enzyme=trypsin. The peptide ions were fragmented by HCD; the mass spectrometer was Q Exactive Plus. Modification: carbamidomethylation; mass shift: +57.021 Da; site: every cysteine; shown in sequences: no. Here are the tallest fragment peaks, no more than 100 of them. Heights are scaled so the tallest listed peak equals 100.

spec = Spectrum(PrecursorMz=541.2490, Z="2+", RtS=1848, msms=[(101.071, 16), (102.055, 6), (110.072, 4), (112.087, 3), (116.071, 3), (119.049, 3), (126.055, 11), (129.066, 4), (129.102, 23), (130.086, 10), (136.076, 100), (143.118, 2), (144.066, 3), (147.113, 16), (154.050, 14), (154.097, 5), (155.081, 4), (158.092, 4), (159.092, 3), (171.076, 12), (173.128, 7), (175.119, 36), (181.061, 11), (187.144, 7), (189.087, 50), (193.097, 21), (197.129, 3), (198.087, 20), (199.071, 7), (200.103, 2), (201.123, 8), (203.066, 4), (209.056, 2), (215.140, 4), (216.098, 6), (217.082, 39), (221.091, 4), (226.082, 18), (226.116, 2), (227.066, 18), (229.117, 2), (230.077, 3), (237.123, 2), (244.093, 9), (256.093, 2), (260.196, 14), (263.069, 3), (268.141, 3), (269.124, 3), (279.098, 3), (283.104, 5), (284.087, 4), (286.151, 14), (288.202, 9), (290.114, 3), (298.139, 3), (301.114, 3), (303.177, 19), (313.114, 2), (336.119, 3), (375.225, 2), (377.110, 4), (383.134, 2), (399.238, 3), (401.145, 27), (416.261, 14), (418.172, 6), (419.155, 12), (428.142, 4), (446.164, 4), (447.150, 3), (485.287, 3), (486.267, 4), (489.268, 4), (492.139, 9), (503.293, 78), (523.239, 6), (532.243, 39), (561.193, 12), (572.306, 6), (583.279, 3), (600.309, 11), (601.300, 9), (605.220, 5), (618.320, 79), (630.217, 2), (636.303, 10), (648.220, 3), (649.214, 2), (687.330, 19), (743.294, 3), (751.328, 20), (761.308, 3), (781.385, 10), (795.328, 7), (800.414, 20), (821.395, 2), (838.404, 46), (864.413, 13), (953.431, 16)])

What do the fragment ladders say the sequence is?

The precursor's neutral mass is 1080.483 Da, given m/z 541.2490 and charge 2+.

Start at 19.018 (water plus a proton) and follow the y series from the C-terminus:
y1 175.119: +156.101 = R
y2 303.177: +128.058 = Q
y3 416.261: +113.084 = L/I
y4 503.293: +87.032 = S
y5 618.320: +115.027 = D
y6 781.385: +163.065 = Y
y7 838.404: +57.019 = G
y8 953.431: +115.027 = D
From the last y ion to the whole peptide (MH+): 128.06 = Q

b series, read from the N-terminus, starting from a proton (1.007):
b2 244.093: +243.086 = a gap consistent with D + Q, or E + N, or G + W
b3 301.114: +57.021 = G

So the match is QDGYDSLQR, and its mass works out to 1080.484 Da. The mass differences alone cannot distinguish L from I.

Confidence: 99%
What each peak is: 175.12 y1+, 303.18 y2+, 416.26 y3+, 503.29 y4+, 618.32 y5+, 781.39 y6+, 838.40 y7+, 953.43 y8+, 244.09 b2+, 301.11 b3+, 158.09 y1-NH3+, 286.15 y2-NH3+, 399.24 y3-NH3+, 485.29 y4-H2O+, 486.27 y4-NH3+, 600.31 y5-H2O+, 226.08 b2-H2O+, 227.07 b2-NH3+, 283.10 b3-H2O+, 284.09 b3-NH3+, 446.16 b4-H2O+, 447.15 b4-NH3+, 561.19 b5-H2O+, 648.22 b6-H2O+, 649.21 b6-NH3+, 761.31 b7-H2O+, 101.07 a1+, 216.10 a2+, 532.24 prec-H2O++, 173.13 int(SL-CO), 193.10 int(GY-CO), 201.12 int(SL), 203.07 int(DS), 221.09 int(GY), 279.10 int(YD), 336.12 int(DGY), 112.09 immonium R-NH3, 136.08 immonium Y